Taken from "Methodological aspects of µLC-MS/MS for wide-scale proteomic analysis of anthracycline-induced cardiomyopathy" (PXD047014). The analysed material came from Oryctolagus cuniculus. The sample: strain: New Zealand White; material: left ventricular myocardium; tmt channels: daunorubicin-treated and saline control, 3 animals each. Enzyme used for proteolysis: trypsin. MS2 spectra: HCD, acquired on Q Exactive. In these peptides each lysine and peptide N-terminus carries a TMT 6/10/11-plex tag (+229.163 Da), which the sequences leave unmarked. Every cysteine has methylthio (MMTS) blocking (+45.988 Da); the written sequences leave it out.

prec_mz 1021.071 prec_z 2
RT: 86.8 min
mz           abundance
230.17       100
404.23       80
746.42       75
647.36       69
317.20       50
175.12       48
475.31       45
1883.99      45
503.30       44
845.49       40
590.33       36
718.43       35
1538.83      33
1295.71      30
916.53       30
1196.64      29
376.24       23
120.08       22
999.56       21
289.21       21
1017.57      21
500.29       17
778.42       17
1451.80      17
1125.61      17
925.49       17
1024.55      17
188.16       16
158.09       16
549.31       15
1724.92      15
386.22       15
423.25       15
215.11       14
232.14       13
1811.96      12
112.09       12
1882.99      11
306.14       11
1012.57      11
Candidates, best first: {"SSVSGVVATVFGATGFLGR": "very strong, 99%"}
PTMs: only the fixed ones; Elemental formula: C89[13C]4H150N23[15N]O27; Monoisotopic mass: 2040.1207 Da; Explained intensity: 89%; Source protein: NADH dehydrogenase [ubiquinone] 1 alpha subcomplex subunit 9, mitochondrial (NDUFA9, G1TM60); Organism: Oryctolagus cuniculus; Observed mass: 2040.127 Da
Fragment annotation:
m/z 112.09: Imm-R-NH3
m/z 120.08: Imm-F
m/z 158.09: y1-NH3+
m/z 175.12: y1+
m/z 215.11: y2-NH3+
m/z 230.17: whole tag
m/z 232.14: y2+
m/z 289.21: a1+
m/z 306.14: int. TGF
m/z 317.20: b1+
m/z 376.24: a2+
m/z 386.22: b2-H2O+
m/z 404.23: b2+
m/z 475.31: a3+
m/z 503.30: b3+
m/z 549.31: y5+
m/z 590.33: b4+
m/z 647.36: b5+
m/z 718.43: a6+
m/z 746.42: b6+
m/z 778.42: y8+
m/z 845.49: b7+
m/z 916.53: b8+
m/z 925.49: y9+
m/z 999.56: b9-H2O+
m/z 1017.57: b9+
m/z 1024.55: y10+
m/z 1125.61: y11+
m/z 1196.64: y12+
m/z 1295.71: y13+
m/z 1451.80: y15+
m/z 1538.83: y16+
m/z 1724.92: y18+